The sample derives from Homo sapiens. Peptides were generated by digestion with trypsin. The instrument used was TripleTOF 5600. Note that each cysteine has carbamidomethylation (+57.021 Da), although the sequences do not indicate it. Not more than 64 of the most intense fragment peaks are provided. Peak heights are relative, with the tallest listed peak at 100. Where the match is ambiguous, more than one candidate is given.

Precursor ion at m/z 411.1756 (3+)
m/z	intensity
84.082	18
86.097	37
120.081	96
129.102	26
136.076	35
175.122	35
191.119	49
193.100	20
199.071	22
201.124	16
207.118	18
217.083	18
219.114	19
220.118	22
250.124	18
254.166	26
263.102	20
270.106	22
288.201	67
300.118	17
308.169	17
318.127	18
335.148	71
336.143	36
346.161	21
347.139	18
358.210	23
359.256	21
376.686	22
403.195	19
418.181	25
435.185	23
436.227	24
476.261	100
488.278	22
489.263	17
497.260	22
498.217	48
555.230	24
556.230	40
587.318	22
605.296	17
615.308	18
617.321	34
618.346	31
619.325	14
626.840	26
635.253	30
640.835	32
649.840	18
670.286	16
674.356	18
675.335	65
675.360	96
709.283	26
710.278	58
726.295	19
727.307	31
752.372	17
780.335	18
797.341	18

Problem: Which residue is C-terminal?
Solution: That is arginine (R).

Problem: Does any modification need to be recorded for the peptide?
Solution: No reportable modification.

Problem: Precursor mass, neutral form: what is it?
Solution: Result 1230.505 Da; calc: (m/z − 1.00728) × 3.

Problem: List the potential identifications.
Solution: AFDTAGNGYCR
How sure: 0.99

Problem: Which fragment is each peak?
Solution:
imm. F 120.08
y2 335.15
a2 191.12
y3 498.22
imm. Y 136.08
y1 175.12
y6-NH3 709.28
y4 555.23
b4 435.19
b2 219.11
y6 726.30
y2-NH3 318.13
y7 797.34

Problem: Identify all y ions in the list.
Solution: y1, y2, y3, y4, y6 and y7.

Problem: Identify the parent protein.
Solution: Fatty acid synthase (FASN, P49327), residues 214 to 224.

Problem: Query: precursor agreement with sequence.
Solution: From the calculated m/z, 411.1769, an error of -3.1 ppm follows.

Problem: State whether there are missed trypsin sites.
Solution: None present.